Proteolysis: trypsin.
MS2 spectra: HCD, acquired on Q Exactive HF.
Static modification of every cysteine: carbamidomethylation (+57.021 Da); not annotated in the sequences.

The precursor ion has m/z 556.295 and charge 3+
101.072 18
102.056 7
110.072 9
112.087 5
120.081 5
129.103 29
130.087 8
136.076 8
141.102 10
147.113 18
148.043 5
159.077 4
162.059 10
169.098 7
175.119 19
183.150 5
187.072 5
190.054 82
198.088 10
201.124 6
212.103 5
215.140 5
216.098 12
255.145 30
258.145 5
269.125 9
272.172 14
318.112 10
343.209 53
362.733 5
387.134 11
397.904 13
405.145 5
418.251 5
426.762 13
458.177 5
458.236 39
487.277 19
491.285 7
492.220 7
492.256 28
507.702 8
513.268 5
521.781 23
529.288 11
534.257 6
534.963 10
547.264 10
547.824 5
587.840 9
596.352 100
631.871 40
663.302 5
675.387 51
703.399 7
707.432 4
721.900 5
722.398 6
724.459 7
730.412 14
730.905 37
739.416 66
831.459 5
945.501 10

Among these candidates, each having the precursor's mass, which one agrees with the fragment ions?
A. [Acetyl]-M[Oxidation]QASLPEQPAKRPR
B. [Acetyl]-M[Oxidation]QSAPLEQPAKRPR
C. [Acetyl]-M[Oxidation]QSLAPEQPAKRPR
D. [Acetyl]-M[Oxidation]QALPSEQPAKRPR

B ([Acetyl]-M[Oxidation]QSAPLEQPAKRPR).

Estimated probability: 0.99
Assignments: 101.07: imm(Q), 102.06: imm(E), 112.09: imm(R-NH3), 141.10: int. AP-CO, 159.08: int. SA, 162.06: a1, 169.10: int. AP, 175.12: y1, 190.05: b1, 198.09: int. QS-H2O, 216.10: int. QS, 255.15: y2-NH3, 272.17: y2, 318.11: b2, 362.73: y6(2+), 387.13: b3-H2O, 405.15: b3, 418.25: y7-NH3(2+), 426.76: y7(2+), 491.29: y8(2+), 534.96: p-CH4SO(3+), 547.82: y9(2+), 587.84: y10-NH3(2+), 596.35: y10(2+), 631.87: y11(2+), 675.39: y12(2+), 707.43: y6-NH3, 724.46: y6, 730.41: y13-H2O(2+), 730.91: y13-NH3(2+), 739.42: y13(2+)